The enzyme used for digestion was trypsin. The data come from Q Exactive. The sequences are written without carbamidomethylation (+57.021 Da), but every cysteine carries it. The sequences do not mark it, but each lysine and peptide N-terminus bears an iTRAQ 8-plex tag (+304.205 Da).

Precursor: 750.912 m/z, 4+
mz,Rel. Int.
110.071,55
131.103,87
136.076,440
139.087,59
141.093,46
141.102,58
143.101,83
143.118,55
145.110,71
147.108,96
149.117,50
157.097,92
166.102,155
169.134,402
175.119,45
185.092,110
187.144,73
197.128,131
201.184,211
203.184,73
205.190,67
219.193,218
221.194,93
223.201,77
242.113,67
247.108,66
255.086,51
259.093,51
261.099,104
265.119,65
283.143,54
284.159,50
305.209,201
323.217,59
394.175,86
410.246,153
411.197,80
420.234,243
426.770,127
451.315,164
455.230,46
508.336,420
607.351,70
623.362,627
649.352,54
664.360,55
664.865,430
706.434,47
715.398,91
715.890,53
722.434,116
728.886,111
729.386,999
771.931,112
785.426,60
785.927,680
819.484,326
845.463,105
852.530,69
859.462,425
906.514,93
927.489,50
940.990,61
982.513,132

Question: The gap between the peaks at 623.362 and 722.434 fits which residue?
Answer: Gap 99.072: valine (V), residue mass 99.068.

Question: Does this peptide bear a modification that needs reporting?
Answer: Yes. Present: deamidation on N16.

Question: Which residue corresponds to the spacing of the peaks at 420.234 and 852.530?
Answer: The residue mass of lysine (K) with an iTRAQ 8-plex tag is 432.300, which matches the gap of 432.296.

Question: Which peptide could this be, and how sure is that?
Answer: DKPTYDEIFYTLSPVN[+0.9840]GK (near certain, 99%)

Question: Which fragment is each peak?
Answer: 729.39 is b7++, 785.93 is b8++, 623.36 is y3, 136.08 is immonium Y, 664.87 is b6++, 859.46 is b9++, 508.34 is y2, 169.13 is int(PV-CO), 819.48 is y5, 420.23 is b1, 305.21 is tag ion, 451.32 is y1, 410.25 is y5++, 982.51 is b11-H2O++, 197.13 is int(PV), 426.77 is b2++, 722.43 is y4, 185.09 is int(SP), 906.51 is y6, 157.10 is int(SP-CO), 607.35 is b5++, 852.53 is b2, 247.11 is int(TY-H2O), 265.12 is int(TY), 940.99 is b10++, 715.89 is y10++, 284.16 is int(SPV)

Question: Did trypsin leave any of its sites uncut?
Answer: None.

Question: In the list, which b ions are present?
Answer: b1, b2, b5, b6, b7, b8, b9 and b10.

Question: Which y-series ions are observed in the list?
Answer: y1, y2, y3, y4, y5, y6 and y10.